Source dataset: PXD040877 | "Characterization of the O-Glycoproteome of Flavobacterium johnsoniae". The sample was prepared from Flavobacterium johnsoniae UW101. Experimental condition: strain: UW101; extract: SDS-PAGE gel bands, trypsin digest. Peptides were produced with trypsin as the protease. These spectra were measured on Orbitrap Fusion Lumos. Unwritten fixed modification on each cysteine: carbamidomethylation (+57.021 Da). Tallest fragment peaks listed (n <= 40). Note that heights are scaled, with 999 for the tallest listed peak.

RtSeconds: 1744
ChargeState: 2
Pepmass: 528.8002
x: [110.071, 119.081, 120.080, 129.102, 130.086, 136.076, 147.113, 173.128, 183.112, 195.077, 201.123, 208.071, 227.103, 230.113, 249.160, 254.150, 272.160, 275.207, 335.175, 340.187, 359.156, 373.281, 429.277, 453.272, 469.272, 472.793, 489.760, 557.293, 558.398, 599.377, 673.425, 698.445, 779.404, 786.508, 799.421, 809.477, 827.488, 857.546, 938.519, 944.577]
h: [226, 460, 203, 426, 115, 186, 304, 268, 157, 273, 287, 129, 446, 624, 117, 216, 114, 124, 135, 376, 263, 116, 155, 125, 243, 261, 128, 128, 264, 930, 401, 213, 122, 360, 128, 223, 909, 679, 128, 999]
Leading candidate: TQEVPEIIK - 99%
Mods: none | Elemental formula: C47H81N11O16 | Calculated monoisotopic mass: 1055.5863 Da | Mass error: -0.4 ppm | Explained intensity: 42% | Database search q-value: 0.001 | From protein: 3-oxoacyl-(Acyl-carrier-protein) synthase-like protein (Fjoh_1087, A5FKZ7) | Protein positions: 315-323 | Species: Flavobacterium johnsoniae | Residues the ladder does not order: T1-Q2, P5-E6
Ions assigned: 147.113 -> y1+; 373.281 -> y3+; 599.377 -> y5+; 698.445 -> y6+; 827.488 -> y7+; 230.113 -> b2+; 359.156 -> b3+; 129.102 -> y1-H2O+; 130.086 -> y1-NH3+; 809.477 -> y7-H2O+; 938.519 -> y8-NH3+; 469.272 -> y8-H2O++; 340.187 -> int(PEI); 453.272 -> int(PEII)
Further peaks fit a co-eluting peptide: ISALDLGIKK, 2+, precursor 529.33. Ions: 201.123 -> b2+; 272.160 -> b3+; 275.207 -> y2+; 558.398 -> y5+; 673.425 -> y6+; 786.508 -> y7+; 857.546 -> y8+; 944.577 -> y9+